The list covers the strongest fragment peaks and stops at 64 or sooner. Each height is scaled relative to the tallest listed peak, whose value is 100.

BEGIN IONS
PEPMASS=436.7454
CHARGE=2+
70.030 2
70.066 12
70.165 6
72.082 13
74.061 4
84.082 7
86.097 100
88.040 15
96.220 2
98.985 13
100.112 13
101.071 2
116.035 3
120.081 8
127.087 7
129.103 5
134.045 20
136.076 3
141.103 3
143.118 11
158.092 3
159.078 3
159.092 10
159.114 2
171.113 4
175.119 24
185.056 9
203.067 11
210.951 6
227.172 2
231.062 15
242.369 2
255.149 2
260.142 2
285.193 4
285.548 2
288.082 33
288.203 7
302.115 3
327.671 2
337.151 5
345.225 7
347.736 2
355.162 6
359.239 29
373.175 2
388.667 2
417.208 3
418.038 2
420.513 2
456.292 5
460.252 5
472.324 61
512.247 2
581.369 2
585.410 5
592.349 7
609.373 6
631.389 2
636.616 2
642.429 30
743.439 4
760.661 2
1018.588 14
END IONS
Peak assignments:
86.097 Imm-L/I
472.324 y4
288.082 b3
642.429 y6
359.239 y3
175.119 y1
231.062 b2
88.040 a1
143.118 int GL-CO
203.067 a2
288.203 y2
585.410 y5
171.113 int GL
158.092 y1-NH3
Top hit: DDGLLALR
Match confidence: very high
Competing matches: n/a
Calculated monoisotopic mass: 871.4763 Da
Error: -0.1 ppm
Bonds covered: 6 of 7
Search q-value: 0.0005
Measured neutral mass: 871.476 Da
Order not shown by the fragments: none

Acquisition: Organism(s): Pseudomonas aeruginosa BWHPSA046. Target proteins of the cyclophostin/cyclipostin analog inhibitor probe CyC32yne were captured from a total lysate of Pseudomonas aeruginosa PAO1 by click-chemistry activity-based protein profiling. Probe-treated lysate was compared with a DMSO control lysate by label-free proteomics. Recorded for this sample: strain: PAO1; material: total cell lysate; extract: streptavidin enrichment of desthiobiotin-clicked proteins. Proteins were subjected to digestion with trypsin. Measurements were performed with Q Exactive Plus as the instrument. Multiply charged fragments may be listed at their singly charged m/z, since the data were charge-deconvoluted.